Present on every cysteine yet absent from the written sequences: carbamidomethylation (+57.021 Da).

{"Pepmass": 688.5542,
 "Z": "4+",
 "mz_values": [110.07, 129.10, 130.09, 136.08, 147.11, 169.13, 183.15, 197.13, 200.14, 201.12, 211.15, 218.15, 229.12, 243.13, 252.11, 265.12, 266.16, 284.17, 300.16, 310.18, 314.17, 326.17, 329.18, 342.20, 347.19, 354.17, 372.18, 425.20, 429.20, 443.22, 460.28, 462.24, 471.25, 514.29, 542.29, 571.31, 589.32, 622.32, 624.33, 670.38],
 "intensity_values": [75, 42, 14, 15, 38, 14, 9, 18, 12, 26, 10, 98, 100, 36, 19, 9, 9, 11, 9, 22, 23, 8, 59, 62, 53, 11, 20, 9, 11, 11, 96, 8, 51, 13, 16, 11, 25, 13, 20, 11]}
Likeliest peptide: KPVETNGPDANHEYSTSSQHM(+15.99)DYK (prob. 0.55)
Neutral mass: 2750.188 Da
Ions assigned: 110.07 -> immonium H; 129.10 -> y1-H2O; 130.09 -> y1-NH3; 136.08 -> immonium Y; 147.11 -> y1; 310.18 -> y2; 425.20 -> y3

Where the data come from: The sample analysed here came from Homo sapiens. The protease used was trypsin. For these measurements the instrument was Orbitrap Fusion Lumos. The software merged each recognised isotope cluster into one peak at charge 1.